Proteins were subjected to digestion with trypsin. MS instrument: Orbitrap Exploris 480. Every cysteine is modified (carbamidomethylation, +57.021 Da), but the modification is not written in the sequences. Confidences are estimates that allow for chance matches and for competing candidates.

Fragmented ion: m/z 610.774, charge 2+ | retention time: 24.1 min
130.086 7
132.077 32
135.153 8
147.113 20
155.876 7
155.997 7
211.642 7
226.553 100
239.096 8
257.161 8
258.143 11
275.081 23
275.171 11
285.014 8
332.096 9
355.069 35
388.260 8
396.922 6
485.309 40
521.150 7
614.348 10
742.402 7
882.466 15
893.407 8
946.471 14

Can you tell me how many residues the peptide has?
Its length is 10 residues.

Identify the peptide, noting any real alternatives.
{"NCGM(ox)QEPLQK": "99%"}

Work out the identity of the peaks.
y1-NH3 = 130.086, y1 = 147.113, y2-H2O = 257.161, y2-NH3 = 258.143, b2 = 275.081, y2 = 275.171, b3 = 332.096, y3 = 388.260, y4 = 485.309, y5 = 614.348, y6 = 742.402, y8-CH4SO = 882.466, y8 = 946.471

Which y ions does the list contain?
y1, y2, y3, y4, y5, y6 and y8.

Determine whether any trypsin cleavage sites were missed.
There are none.